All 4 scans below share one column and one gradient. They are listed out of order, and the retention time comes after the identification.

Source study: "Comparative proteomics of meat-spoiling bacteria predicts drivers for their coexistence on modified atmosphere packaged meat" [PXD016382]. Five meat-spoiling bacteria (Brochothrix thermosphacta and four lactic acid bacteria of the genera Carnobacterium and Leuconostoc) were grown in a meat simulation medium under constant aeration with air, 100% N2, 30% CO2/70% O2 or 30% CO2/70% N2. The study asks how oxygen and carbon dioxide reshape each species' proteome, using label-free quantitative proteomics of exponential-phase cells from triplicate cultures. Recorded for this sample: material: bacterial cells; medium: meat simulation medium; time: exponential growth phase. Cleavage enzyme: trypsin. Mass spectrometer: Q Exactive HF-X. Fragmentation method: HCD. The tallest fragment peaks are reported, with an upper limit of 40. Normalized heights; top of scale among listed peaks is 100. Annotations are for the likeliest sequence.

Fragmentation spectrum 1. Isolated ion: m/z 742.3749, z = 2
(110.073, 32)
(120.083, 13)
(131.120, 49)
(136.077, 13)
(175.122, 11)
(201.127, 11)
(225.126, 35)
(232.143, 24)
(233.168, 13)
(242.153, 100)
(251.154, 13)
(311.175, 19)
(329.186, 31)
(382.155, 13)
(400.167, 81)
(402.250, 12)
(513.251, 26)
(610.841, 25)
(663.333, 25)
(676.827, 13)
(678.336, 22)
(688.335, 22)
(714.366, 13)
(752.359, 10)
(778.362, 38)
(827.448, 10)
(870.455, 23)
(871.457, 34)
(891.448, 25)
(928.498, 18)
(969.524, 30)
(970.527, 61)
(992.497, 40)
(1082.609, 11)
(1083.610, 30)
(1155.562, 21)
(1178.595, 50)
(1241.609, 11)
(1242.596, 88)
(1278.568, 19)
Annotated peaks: imm. Y 136.077; y1 175.122; b2-NH3 225.126; y2 232.143; b2 242.153; b3-H2O 311.175; b3 329.186; y4 402.250; y6 663.333; y12-H2O(2+) 676.827; y7-CH4SO 714.366; y7 778.362; y8-CH4SO 827.448; y8 891.448; y9-CH4SO 928.498; y9 992.497; y10 1155.562; y11-CH4SO 1178.595; y11 1242.596
Candidate sequences: {"IQSYTIN(deam)NM(ox)GIGR": "98%"}
Elution time: 40.6 minutes

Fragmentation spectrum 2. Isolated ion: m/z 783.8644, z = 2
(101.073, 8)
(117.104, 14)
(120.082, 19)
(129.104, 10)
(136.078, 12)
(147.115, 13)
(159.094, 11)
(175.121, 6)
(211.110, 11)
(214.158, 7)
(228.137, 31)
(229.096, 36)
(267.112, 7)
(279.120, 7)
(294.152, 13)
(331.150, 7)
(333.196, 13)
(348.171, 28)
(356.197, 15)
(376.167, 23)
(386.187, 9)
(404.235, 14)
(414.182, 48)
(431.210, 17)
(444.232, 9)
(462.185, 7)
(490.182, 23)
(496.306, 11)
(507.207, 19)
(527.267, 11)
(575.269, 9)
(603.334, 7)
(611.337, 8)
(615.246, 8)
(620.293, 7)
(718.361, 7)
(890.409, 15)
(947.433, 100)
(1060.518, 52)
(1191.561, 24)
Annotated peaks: imm. Q 101.073; imm. F 120.082; y1-H2O 129.104; y1 147.115; imm. W 159.094; int IGG 228.137; b3 229.096; int FM 279.120; y2 333.196; a4 348.171; b4 376.167; int QAW 386.187; y3 404.235; b5-NH3 490.182; b5 507.207; y5 603.334; b6 620.293; y6 718.361; y8 890.409; y9 947.433; y10 1060.518; y11 1191.561
Candidate sequences: {"GGNFMIGGDDAQAWK": "99%"}
Elution time: 49.7 minutes

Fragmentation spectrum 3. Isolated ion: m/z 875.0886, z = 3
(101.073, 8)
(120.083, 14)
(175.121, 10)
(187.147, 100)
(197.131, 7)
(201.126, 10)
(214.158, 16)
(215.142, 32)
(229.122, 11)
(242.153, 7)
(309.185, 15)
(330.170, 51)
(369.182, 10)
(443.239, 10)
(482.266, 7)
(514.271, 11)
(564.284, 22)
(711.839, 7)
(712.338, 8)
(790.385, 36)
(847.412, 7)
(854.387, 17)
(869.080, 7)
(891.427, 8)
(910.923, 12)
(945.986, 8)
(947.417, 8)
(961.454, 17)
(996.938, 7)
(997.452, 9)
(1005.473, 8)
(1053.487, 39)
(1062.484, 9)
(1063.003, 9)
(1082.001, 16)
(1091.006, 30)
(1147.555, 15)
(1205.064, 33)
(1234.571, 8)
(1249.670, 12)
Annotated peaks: imm. Q 101.073; y1 175.121; a2 187.147; b2-H2O 197.131; int IS 201.126; b2 215.142; int ID 229.122; b3 330.170; b5-H2O 482.266; y4 564.284; y6 790.385; y14(2+) 854.387; p-H2O(3+) 869.080; y7 891.427; y15(2+) 910.923; y16(2+) 961.454; y8 1005.473; y17-H2O(2+) 1053.487; y17(2+) 1062.484; y18-H2O(2+) 1082.001; y18(2+) 1091.006; y19(2+) 1147.555; y20(2+) 1205.064
Candidate sequences: {"TIDLGW(ox)TISDEDKQNTPEPYER": "90%"}
Elution time: 48.3 minutes

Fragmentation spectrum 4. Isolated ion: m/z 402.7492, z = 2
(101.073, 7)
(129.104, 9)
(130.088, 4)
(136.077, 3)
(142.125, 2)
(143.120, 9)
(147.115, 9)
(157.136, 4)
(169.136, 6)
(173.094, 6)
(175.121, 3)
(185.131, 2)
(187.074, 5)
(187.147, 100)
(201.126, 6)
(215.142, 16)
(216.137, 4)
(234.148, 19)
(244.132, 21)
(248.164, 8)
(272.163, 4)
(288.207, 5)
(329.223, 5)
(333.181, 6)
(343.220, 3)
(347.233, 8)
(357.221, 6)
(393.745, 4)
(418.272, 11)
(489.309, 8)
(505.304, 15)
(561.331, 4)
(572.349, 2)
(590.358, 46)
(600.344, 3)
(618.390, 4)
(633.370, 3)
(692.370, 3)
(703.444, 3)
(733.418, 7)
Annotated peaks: y1-H2O 129.104; y1-NH3 130.088; y1 147.115; int AI-CO 157.136; int TA 173.094; int AI 185.131; a2 187.147; y4-NH3(2+) 201.126; b2 215.142; y2-H2O 216.137; y2 234.148; int TAA 244.132; int AIS 272.163; y3-H2O 329.223; y7-H2O(2+) 343.220; y3 347.233; int LTAA 357.221; p-H2O(2+) 393.745; y4 418.272; y5 489.309; y6-H2O 572.349; y6 590.358; y7 703.444
Candidate sequences: {"TLTAAISK": "99%"}
Elution time: 36.7 minutes